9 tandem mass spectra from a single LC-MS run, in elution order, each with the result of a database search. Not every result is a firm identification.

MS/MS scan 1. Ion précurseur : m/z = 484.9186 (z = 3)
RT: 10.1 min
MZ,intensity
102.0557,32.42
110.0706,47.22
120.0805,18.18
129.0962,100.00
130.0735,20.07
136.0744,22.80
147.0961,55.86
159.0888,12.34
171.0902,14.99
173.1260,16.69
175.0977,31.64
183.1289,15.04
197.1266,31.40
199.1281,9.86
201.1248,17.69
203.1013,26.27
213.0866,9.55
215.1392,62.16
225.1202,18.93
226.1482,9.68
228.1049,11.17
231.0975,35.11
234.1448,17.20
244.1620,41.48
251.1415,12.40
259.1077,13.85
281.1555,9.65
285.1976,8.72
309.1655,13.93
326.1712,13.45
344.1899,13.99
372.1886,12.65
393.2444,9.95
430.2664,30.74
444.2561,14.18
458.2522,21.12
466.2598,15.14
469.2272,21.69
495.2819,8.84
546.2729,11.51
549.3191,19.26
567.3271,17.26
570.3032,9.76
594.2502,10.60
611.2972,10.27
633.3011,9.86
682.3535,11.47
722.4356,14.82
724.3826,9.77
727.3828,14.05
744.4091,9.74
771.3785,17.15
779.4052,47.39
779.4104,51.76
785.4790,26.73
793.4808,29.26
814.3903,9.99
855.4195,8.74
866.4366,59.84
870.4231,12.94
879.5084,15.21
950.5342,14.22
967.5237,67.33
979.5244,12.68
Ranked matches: {"ELTELSPDHPVSK isolated at M+1": "98%"}
Cleavages seen: 7 of 12
Annotation: {"a2": 215.14, "y8": 866.44, "y7": 779.41, "H immonium": 110.07, "a1": 102.06, "y4": 430.27, "y5-H2O": 549.32, "y5": 567.33, "y2": 234.14, "b3-H2O": 326.17, "y9": 979.52, "y10-NH3 2+": 546.27, "y6": 682.35, "int. PDHPVS": 633.30}

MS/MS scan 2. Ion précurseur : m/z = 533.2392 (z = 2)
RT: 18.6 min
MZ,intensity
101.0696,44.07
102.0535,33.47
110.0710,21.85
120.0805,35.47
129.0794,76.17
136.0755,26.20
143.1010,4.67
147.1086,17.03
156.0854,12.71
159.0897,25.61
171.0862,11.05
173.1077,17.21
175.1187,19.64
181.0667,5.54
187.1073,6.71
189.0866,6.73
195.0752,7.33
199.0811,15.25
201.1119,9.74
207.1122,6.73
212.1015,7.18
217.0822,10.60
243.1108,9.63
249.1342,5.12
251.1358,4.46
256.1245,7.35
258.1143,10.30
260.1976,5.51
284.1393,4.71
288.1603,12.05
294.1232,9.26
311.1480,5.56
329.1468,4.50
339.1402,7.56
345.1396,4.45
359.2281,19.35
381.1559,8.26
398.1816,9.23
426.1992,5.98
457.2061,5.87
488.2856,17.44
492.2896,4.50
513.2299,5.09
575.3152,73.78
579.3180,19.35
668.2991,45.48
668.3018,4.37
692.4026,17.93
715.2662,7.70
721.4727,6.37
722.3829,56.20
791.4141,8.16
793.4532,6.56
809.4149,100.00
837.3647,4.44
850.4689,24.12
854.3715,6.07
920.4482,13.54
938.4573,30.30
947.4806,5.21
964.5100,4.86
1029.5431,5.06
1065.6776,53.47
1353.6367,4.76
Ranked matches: {"NPWPNVDSH": "55%", "something unlisted": "45%"}
Annotation: {"y6": 668.30, "W immonium": 159.09, "H immonium": 110.07, "y2": 243.11, "b3": 398.18, "b3-NH3": 381.16, "b2-NH3": 195.08, "b2": 212.10, "y7": 854.37, "y4": 457.21, "y7-NH3": 837.36}

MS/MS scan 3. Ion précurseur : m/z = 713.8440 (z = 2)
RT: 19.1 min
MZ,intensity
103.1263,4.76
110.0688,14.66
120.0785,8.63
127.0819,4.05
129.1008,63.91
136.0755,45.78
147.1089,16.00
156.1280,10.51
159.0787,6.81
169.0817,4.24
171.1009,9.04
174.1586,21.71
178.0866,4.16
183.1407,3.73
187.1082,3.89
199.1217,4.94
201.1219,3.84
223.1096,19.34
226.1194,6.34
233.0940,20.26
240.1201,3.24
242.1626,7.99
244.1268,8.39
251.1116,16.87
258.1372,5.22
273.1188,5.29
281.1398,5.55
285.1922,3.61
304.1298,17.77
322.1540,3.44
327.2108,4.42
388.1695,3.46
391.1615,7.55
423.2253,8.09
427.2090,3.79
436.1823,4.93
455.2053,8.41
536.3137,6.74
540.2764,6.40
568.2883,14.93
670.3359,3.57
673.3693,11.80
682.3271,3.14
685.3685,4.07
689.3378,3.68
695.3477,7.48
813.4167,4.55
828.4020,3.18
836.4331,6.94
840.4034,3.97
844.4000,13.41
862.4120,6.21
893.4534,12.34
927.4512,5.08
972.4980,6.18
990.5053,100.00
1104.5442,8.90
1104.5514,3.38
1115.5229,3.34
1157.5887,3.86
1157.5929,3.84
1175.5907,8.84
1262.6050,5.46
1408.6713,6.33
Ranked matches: {"YSANPGYHLFEK isolated at M+1": "99%"}
Cleavages seen: 9 of 11
Annotation: {"y8": 990.51, "Y immonium": 136.08, "b2-H2O": 233.09, "a2": 223.11, "b3-H2O": 304.13, "int. PGYHL": 568.29, "H immonium": 110.07, "y7": 893.45, "y5": 673.37, "y9": 1104.54, "y10": 1175.59, "F immonium": 120.08, "int. PGYH": 455.21, "y3": 423.23, "y6": 836.43, "int. SA": 159.08, "y4": 536.31, "y8-H2O": 972.50, "y11": 1262.61, "int. SAN": 273.12, "b4": 436.18, "y10-H2O": 1157.59}

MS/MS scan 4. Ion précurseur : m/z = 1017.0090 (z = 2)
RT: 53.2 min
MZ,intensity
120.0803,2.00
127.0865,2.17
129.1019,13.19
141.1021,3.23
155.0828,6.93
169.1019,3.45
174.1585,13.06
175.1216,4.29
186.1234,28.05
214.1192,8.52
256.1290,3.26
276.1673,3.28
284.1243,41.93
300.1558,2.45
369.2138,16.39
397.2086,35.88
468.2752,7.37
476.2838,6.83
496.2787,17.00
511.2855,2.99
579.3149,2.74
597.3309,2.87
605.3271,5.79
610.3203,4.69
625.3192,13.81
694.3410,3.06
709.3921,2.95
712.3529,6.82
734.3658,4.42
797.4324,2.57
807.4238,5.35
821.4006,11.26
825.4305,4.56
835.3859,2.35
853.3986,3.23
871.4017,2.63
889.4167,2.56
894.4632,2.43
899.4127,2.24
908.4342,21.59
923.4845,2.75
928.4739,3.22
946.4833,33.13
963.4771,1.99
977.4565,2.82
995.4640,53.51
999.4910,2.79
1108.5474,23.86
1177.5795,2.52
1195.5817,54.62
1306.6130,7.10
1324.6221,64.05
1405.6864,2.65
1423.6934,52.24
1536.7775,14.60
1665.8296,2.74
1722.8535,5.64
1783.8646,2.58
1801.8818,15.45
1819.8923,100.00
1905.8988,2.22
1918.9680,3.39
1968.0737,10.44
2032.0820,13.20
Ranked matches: {"NVPGEIVESLSSSEESITR": "99%"}
Cleavages seen: 17 of 18
Annotation: {"y17": 1819.89, "y12": 1324.62, "y11": 1195.58, "y9": 995.46, "y13": 1423.69, "int. PGE": 284.12, "int. PGEI": 397.21, "a2": 186.12, "y10": 1108.55, "y8": 908.43, "int. PGEIV": 496.28, "y17-H2O": 1801.88, "y14": 1536.78, "int. PGEIVE": 625.32, "y7": 821.40, "b2": 214.12, "y12-H2O": 1306.61, "int. PG": 155.08, "y4": 476.28, "y13 2+": 712.35, "y5": 605.33, "y16": 1722.85, "b6": 610.32, "y6": 734.37, "y1": 175.12, "y18": 1918.97, "y2": 276.17, "b7": 709.39, "y9-H2O": 977.46, "y15": 1665.83, "y13-H2O": 1405.69, "y11-H2O": 1177.58, "int. GEI": 300.16, "int. PG-CO": 127.09}

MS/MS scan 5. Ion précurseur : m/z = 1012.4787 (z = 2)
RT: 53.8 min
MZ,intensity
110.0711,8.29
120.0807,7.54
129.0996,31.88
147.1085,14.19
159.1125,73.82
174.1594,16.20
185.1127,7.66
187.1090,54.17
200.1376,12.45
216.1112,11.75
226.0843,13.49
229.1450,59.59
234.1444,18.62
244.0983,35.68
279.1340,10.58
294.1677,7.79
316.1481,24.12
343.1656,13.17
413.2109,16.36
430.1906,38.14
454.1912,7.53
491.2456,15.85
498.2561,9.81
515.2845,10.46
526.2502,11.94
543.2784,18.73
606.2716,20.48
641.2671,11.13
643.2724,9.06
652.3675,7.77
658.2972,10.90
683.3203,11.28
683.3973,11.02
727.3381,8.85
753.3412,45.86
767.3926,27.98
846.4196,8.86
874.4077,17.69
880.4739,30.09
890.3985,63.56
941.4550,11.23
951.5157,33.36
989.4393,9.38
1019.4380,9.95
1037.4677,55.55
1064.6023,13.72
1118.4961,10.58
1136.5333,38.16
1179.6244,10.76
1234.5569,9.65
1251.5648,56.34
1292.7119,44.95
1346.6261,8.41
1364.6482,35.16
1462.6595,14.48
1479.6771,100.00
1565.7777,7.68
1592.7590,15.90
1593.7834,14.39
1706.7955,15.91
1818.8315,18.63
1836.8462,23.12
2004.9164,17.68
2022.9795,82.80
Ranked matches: {"SVENIDLDVFHFDEQSK isolated at M+2": "99%"}
Cleavages seen: 13 of 16
Annotation: {"y12": 1479.68, "a2": 159.11, "y7": 890.40, "y10": 1251.56, "y8": 1037.47, "b2": 187.11, "y6": 753.34, "y9": 1136.53, "b4": 430.19, "y11": 1364.65, "b3": 316.15, "y5": 606.27, "b5": 543.28, "y15-NH3": 1818.83, "y2": 234.14, "y14": 1706.80, "y13": 1592.76, "y4": 491.25, "y12-NH3": 1462.66, "b5-NH3": 526.25, "b6": 658.30, "a5": 515.28, "y11-H2O": 1346.63, "H immonium": 110.07, "F immonium": 120.08}

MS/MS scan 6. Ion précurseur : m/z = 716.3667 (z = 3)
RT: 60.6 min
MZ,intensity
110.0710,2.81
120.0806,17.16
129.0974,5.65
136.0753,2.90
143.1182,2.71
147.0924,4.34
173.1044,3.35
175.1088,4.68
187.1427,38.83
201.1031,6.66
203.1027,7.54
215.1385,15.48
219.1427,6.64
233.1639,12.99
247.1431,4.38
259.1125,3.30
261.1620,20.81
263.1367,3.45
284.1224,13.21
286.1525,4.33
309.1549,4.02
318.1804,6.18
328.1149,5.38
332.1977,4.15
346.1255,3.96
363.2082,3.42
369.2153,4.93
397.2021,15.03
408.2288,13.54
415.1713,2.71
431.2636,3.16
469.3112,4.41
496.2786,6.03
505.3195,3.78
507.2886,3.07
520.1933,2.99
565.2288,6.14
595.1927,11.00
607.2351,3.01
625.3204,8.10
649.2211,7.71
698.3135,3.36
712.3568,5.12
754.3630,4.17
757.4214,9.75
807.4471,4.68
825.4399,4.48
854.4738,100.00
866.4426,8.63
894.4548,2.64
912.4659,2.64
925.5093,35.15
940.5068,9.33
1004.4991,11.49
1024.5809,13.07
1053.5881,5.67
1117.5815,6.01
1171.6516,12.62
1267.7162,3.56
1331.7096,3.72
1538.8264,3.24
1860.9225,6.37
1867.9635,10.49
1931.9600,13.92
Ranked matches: {"TLAEEGDVTLLHLTM(+15.99)LSMR isolated at M+1": "50%", "TLAEEGDVTLLHLTMLSM(+15.99)R isolated at M+1": "30%", "something unlisted": "20%"}
Annotation, assuming the first: {"a2": 187.14, "b2": 215.14, "b4-H2O": 397.20, "y17": 1931.96, "y8": 1004.50, "y17-CH4SO": 1867.96, "y8-CH4SO": 940.51, "y15 2+": 866.44, "y16": 1860.92, "y9": 1117.58, "y9-CH4SO": 1053.59, "y6": 754.36, "y11": 1331.71, "y11-CH4SO": 1267.72, "y14-CH4SO": 1538.83, "H immonium": 110.07}

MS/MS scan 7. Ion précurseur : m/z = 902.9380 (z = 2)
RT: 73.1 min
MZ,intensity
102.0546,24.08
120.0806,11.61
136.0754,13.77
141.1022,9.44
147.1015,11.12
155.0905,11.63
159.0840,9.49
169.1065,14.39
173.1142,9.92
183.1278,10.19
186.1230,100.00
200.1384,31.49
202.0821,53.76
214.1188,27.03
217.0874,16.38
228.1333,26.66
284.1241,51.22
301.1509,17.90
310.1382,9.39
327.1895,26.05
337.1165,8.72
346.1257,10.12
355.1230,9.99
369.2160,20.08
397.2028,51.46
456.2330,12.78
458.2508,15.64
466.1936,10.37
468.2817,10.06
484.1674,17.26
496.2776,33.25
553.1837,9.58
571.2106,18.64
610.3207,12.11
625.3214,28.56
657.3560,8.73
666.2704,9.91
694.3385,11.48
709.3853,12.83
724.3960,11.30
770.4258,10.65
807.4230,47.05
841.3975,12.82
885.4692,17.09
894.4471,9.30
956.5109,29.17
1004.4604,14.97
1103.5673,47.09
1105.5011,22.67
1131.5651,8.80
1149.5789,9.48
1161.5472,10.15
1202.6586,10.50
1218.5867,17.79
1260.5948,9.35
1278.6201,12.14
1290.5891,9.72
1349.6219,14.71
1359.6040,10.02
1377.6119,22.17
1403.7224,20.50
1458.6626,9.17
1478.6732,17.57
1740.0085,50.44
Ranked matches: {"NLVEMLTYTYDSVEK": "85%", "something unlisted": "15%"}
Cleavages seen: 7 of 14
Annotation: {"a2": 200.14, "b2": 228.13, "E immonium": 102.05, "y9": 1105.50, "y10": 1218.59, "y12": 1478.67, "y8": 1004.46, "y11": 1349.62, "Y immonium": 136.08, "y7": 841.40}

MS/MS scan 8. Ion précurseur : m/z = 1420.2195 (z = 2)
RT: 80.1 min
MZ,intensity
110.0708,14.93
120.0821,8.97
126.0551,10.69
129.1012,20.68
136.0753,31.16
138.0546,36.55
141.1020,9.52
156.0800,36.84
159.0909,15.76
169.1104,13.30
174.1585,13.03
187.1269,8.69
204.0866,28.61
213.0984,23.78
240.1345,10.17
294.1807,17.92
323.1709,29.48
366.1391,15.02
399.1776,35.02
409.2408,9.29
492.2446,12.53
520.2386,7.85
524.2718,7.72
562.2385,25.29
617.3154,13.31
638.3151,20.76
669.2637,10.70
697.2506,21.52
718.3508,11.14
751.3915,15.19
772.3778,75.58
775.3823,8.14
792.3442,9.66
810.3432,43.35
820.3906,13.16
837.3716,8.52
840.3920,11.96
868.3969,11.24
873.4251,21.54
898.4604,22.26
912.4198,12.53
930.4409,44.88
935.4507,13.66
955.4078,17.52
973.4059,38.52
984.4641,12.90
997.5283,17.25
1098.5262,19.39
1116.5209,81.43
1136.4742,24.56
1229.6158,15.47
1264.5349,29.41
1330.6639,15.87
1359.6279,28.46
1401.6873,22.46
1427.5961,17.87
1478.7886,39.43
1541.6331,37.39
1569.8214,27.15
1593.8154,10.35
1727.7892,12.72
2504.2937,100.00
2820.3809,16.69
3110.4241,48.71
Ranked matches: {"FASDVFSTNFKDPEAAIVFINDYVK isolated at M+2": "90%"}
Cleavages seen: 11 of 24
Annotation: {"b10": 1116.52, "y13": 1478.79, "Y immonium": 136.08, "b12": 1359.63, "y7": 898.46, "y5": 638.32, "y1-H2O": 129.10, "y8": 997.53, "y6": 751.39, "b16": 1727.79, "a5": 492.24, "b17-NH3 2+": 912.42, "y14": 1593.82, "y3": 409.24, "F immonium": 120.08, "b8-H2O": 837.37, "b5": 520.24, "y4": 524.27}

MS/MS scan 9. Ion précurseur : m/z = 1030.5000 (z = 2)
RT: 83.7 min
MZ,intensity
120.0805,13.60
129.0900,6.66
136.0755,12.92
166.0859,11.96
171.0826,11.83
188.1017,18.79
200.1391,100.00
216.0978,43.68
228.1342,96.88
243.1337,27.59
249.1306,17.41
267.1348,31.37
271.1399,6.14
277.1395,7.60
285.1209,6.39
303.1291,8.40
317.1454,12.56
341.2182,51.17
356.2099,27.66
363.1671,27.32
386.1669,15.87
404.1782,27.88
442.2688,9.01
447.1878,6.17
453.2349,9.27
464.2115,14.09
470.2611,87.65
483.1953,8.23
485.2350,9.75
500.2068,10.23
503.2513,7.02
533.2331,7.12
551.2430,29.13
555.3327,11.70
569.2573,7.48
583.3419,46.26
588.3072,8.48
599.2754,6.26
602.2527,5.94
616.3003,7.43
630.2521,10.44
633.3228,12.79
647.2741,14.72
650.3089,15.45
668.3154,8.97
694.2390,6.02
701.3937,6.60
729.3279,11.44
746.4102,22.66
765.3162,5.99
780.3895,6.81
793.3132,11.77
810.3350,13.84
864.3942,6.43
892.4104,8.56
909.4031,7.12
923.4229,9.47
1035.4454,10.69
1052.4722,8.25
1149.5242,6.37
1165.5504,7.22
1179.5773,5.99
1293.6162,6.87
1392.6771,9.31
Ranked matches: {"NIIELYFDNGNVVSTNTF": "99%"}
Cleavages seen: 11 of 17
Annotation: {"a2": 200.14, "b2": 228.13, "b4": 470.26, "b3": 341.22, "b5": 583.34, "int. TN": 216.10, "y2": 267.13, "y5-H2O": 551.24, "int. STNT": 404.18, "int. IE": 243.13, "y3-H2O": 363.17, "b6": 746.41, "int. TN-CO": 188.10, "y6-H2O": 650.31, "y4-H2O": 464.21, "F immonium": 120.08, "Y immonium": 136.08, "int. TNT": 317.15, "y1": 166.09, "b12": 1392.68, "b4-NH3": 453.23, "a4": 442.27, "y6": 668.32, "int. STN": 303.13, "y5": 569.26, "b11": 1293.62, "int. STN-H2O": 285.12, "y11-H2O": 1149.52, "int. GNV": 271.14, "b10": 1179.58}

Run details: Digestion protease: trypsin.